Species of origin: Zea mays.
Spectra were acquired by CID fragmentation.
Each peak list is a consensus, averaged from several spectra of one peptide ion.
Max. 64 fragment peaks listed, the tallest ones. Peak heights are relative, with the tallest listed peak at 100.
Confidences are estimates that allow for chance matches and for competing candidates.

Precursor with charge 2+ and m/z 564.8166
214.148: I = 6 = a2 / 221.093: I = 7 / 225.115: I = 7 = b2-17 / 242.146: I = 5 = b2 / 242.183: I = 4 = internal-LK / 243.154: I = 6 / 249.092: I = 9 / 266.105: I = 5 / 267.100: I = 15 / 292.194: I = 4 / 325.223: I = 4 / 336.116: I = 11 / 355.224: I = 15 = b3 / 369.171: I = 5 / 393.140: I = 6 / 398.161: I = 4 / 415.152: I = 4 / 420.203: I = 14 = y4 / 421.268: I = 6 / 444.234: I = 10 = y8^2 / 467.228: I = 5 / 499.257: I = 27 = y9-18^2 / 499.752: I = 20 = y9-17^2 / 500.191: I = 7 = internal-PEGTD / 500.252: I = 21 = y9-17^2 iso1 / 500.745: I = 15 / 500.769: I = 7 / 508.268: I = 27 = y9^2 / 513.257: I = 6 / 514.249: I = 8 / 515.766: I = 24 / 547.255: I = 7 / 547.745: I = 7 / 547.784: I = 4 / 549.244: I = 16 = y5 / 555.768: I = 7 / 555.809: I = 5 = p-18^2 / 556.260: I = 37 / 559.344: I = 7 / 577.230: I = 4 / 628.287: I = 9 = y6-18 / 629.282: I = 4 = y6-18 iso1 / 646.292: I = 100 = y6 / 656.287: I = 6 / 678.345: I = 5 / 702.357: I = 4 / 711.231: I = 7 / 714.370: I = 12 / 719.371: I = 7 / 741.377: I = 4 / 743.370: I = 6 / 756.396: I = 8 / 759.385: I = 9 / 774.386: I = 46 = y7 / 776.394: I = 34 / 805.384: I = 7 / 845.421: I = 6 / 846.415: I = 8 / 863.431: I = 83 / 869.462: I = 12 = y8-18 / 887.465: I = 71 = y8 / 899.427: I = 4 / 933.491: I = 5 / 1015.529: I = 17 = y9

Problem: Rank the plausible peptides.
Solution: IQLKPEGTDK
How sure: confident
Alternatives: none in contention

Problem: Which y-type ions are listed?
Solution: y4, y5, y6, y7, y8 and y9.

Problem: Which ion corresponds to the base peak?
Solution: m/z 646.292 is identified as y6, representing the last 6 residues (PEGTDK), charge 1+.